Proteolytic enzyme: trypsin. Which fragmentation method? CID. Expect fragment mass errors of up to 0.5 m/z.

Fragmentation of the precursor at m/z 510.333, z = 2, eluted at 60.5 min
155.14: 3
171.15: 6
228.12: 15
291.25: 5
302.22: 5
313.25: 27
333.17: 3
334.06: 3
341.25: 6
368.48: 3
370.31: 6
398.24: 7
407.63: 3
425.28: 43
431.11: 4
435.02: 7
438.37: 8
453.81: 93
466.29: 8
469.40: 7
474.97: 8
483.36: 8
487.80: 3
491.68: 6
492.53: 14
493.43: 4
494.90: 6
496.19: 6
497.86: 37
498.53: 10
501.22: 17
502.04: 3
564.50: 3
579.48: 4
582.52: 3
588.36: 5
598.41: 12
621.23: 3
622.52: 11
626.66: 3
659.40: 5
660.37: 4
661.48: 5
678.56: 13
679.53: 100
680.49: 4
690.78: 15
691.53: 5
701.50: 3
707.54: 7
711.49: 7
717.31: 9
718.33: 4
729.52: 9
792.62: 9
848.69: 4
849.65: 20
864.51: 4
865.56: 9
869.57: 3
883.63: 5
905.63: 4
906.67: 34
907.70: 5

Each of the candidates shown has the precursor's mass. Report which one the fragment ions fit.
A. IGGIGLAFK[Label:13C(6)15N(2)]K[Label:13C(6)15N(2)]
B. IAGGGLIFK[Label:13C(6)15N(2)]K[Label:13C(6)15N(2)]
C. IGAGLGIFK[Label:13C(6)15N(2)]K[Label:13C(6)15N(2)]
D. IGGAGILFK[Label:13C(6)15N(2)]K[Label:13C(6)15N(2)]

Candidate A. Series b and y, matched ions: 17 for A, 10 for B, 12 for C and 15 for D.

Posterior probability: 99%
Ion assignments: 155.14 [y1]; 171.15 [b2]; 228.12 [b3]; 291.25 [y2]; 313.25 [a4]; 341.25 [b4]; 370.31 [a5]; 398.24 [b5]; 425.28 [y8++]; 438.37 [y3]; 453.81 [y9++]; 483.36 [a6]; 501.22 [prec-H2O++]; 564.50 [b7-H2O]; 582.52 [b7]; 622.52 [y5]; 661.48 [y6-H2O]; 679.53 [y6]; 680.49 [y6 13C]; 701.50 [a8]; 711.49 [b8-H2O]; 729.52 [b8]; 792.62 [y7]; 848.69 [b9-NH3]; 849.65 [y8]; 865.56 [b9]; 906.67 [y9]; 907.70 [y9 13C]